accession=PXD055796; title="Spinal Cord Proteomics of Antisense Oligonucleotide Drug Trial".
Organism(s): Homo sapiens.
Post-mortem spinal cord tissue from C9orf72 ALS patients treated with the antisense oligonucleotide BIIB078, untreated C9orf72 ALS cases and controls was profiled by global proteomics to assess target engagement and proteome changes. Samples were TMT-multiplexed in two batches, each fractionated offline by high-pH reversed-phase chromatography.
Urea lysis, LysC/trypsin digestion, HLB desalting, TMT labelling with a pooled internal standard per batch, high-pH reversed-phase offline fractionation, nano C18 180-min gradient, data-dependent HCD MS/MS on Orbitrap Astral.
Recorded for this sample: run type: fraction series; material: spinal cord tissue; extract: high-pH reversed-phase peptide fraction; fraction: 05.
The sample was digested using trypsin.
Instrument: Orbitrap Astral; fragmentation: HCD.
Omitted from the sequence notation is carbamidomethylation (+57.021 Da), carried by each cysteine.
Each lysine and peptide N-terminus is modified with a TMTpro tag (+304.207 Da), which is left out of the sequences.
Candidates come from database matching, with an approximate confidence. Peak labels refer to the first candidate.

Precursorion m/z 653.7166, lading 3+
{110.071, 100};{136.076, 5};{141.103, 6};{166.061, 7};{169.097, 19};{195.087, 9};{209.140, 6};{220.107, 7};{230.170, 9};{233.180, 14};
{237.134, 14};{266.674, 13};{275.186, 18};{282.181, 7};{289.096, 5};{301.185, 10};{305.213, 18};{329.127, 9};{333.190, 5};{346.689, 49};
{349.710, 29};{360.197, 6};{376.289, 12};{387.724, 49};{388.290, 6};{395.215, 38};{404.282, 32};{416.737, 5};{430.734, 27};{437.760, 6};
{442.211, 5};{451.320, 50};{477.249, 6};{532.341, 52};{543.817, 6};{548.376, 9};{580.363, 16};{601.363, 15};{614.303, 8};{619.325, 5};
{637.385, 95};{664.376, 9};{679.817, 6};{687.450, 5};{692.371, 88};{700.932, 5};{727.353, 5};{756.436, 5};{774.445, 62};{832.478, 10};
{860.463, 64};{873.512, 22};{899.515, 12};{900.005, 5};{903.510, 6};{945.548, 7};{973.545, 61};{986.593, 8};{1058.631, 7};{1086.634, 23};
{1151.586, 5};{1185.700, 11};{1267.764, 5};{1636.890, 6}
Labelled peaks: 110.071: immonium H, 637.385: y3, 692.371: b3, 860.463: b5, 774.445: y4, 973.545: b6, 532.341: b2, 451.320: y1, 387.724: y4^2, 404.282: b1, 1086.634: b7, 873.512: y5, 169.097: int. PA, 305.213: intact tag, 580.363: y2, 237.134: int. VH, 376.289: a1, 1185.700: b8, 664.376: a3, 329.127: int. CPA, 195.087: int. HG, 986.593: y6, 1058.631: a7, 282.181: int. PAL, 945.548: a6, 141.103: int. PA-28, 209.140: int. VH-28, 442.211: int. CPAL, 1267.764: y9, 756.436: y4-18, 289.096: int. QC
Leading candidate: VQCPALIVHGEK [99%]
PTMs: only the fixed ones
Monoisotopic mass: 1958.1268 Da
Precursor error: +0.6 ppm
Matched intensity: 70%
Backbone bonds with an ion: 10 of 11
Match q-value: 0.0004
Protein match: Serine hydrolase BPHL (BPHL, Q86WA6)
Species: Homo sapiens